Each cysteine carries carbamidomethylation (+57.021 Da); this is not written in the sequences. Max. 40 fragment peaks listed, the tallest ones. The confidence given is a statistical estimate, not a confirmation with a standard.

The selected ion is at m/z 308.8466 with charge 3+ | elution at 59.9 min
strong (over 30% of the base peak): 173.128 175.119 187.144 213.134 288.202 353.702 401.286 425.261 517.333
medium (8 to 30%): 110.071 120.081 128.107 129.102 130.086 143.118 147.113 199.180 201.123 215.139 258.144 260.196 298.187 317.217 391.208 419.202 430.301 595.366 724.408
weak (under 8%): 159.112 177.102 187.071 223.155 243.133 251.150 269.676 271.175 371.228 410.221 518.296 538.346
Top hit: SIEGLHIR
Probability correct: 50%
Next best: SIEGLHLR, 50%
I/L variants: identical fragment masses.
Observed mass: 923.518 Da
Assigned peaks under the best match: 110.071 (imm(H)) | 173.128 (a2) | 175.119 (y1) | 187.071 (int. EG) | 201.123 (b2) | 213.134 (y3²⁺) | 215.139 (int. IE-CO) | 223.155 (int. LH-CO) | 243.133 (int. IE) | 251.150 (int. LH) | 269.676 (y4²⁺) | 271.175 (y2-NH3) | 288.202 (y2) | 298.187 (y5²⁺) | 353.702 (y6-H2O²⁺) | 425.261 (y3) | 538.346 (y4) | 595.366 (y5) | 724.408 (y6)

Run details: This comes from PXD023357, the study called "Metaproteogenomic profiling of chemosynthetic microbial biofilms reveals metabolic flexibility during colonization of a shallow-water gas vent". Conditions of this sample: organism: microbial mat metagenome (Epsilon- and Gammaproteobacteria); material: filamentous microbial biofilm; setting: shallow-water marine gas vent, about 3 m depth; extract: total protein, Laemmli buffer and urea, in-gel trypsin digest; method: label-free nanoLC-MS/MS, C18, Q Exactive HF, data-dependent acquisition. The proteins underwent trypsin digestion.